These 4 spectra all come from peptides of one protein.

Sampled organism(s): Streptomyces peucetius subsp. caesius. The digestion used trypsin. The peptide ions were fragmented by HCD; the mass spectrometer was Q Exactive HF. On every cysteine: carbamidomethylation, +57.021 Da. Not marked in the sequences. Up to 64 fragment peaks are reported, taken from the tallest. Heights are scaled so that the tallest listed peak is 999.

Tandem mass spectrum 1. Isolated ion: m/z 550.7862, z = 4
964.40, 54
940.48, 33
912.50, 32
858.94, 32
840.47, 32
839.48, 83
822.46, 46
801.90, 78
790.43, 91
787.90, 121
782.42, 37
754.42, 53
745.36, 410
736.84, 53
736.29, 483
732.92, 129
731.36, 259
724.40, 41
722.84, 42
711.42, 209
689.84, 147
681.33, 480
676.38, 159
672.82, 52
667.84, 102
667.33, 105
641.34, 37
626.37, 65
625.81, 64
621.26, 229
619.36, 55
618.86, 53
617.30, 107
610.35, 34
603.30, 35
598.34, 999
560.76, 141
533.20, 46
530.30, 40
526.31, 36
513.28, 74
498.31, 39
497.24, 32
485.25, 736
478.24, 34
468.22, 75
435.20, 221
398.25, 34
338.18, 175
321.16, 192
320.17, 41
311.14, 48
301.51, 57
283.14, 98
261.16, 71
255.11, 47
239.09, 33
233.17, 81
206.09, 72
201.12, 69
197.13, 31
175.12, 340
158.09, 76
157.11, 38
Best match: RYDDADLDRLQQILFYR (prob. 99%)
Annotated peaks:
175.12,y1 +R
338.18,y2 +Y
485.25,y3 +F
598.34,y4 +L
711.42,y5 +I
839.48,y6 +Q
618.86,y9^2+ +RLQ
676.38,y10^2+ +D
732.92,y11^2+ +L
790.43,y12^2+ +D
320.17,b2 +RY
435.20,b3 +D
621.26,b5 +DA
311.14,b5^2+
736.29,b6 +D
964.40,b8 +LD
560.76,b9^2+ +R
617.30,b10^2+ +L
681.33,b11^2+ +Q
745.36,b12^2+ +Q
497.24,b12^3+
801.90,b13^2+ +I
157.11,y1-H2O
158.09,y1-NH3
321.16,y2-NH3
468.22,y3-NH3
822.46,y6-NH3
610.35,y9-NH3^2+
724.40,y11-NH3^2+
533.20,b4-NH3
736.84,b12-NH3^2+
233.17,int LF-CO
261.16,int LF
398.25,int RLQ
513.28,int DRLQ
526.31,int RLQQ
619.36,y9^2+ isotope

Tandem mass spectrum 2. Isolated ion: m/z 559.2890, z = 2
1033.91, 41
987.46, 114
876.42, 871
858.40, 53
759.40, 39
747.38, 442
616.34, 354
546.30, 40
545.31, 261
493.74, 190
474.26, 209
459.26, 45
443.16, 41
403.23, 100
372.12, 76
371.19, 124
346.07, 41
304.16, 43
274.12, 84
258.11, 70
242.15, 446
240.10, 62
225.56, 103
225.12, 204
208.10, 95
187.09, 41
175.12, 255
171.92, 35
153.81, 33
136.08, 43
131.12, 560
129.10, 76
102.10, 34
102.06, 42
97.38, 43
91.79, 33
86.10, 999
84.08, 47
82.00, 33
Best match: LQEMAAAVER (prob. 99%)
Annotated peaks:
175.12,y1 +R
304.16,y2 +E
403.23,y3 +V
474.26,y4 +A
545.31,y5 +A
616.34,y6 +A
747.38,y7 +M
876.42,y8 +E
242.15,b2 +LQ
371.19,b3 +E
987.46,y9-NH3
493.74,y9-H2O^2+
225.12,b2-NH3
240.10,int QE-H2O
258.11,int QE
274.12,int MAA
86.10,imm. L/I
102.06,imm. E

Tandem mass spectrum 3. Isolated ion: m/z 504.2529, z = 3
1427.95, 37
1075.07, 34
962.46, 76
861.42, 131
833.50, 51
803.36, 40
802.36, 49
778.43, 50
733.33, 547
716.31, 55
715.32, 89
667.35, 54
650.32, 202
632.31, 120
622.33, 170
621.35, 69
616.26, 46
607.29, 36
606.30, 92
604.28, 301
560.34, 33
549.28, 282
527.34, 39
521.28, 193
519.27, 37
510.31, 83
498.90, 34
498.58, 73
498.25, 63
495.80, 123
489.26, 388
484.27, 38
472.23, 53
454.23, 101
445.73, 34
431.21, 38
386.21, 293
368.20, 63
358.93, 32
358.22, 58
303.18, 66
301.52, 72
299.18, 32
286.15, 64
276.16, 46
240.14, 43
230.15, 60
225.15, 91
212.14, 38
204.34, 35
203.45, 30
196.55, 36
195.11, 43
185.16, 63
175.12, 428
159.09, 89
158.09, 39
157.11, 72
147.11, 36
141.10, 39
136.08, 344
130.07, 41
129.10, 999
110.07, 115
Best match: RAASYTKEDWQR (prob. 99%)
Annotated peaks:
175.12,y1 +R
303.18,y2 +Q
489.26,y3 +W
604.28,y4 +D
733.33,y5 +E
861.42,y6 +K
431.21,y6^2+
962.46,y7 +T
299.18,b3 +RAA
386.21,b4 +S
549.28,b5 +Y
650.32,b6 +T
778.43,b7 +K
454.23,b8^2+ +E
157.11,y1-H2O
158.09,y1-NH3
286.15,y2-NH3
472.23,y3-NH3
715.32,y5-H2O
368.20,b4-H2O
632.31,b6-H2O
358.22,a4
521.28,a5
622.33,a6
498.25,precursor-H2O^3+
498.58,precursor-NH3^3+
212.14,int TK-H2O
230.15,int TK
136.08,imm. Y
159.09,imm. W

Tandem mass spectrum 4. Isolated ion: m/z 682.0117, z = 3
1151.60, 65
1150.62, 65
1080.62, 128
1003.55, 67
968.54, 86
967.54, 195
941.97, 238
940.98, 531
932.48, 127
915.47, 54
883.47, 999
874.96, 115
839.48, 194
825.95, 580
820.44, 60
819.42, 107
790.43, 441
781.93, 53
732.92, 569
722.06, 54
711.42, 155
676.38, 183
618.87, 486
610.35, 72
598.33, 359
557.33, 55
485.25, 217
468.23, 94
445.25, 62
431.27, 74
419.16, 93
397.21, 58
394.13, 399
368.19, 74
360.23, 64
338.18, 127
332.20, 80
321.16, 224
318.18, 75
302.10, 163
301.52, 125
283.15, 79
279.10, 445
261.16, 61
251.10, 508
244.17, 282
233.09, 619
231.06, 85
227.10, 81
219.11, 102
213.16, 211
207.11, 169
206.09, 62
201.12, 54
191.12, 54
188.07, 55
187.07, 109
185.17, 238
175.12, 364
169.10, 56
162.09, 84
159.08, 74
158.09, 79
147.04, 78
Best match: YDDADLDRLQQILFYR (prob. 99%)
Annotated peaks:
175.12,y1 +R
338.18,y2 +Y
485.25,y3 +F
598.33,y4 +L
711.42,y5 +I
839.48,y6 +Q
967.54,y7 +Q
1080.62,y8 +L
618.87,y9^2+ +R
676.38,y10^2+ +D
732.92,y11^2+ +L
790.43,y12^2+ +D
825.95,y13^2+ +A
883.47,y14^2+ +D
940.98,y15^2+ +D
279.10,b2 +YD
394.13,b3 +D
158.09,y1-NH3
321.16,y2-NH3
468.23,y3-NH3
610.35,y9-NH3^2+
781.93,y12-NH3^2+
874.96,y14-NH3^2+
932.48,y15-NH3^2+
251.10,a2
159.08,int DA-CO
187.07,int DA
231.06,int DD
261.16,int LF
302.10,int DDA

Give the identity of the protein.
MerR family transcriptional regulator (OGH68_20370, A0ABY6ICW9).

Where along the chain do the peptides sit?
RYDDADLDRLQQILFYR (40-56), YDDADLDRLQQILFYR (41-56), LQEMAAAVER (94-103), RAASYTKEDWQR (151-162).

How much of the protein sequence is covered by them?
15%, that is 39 of 252 residues.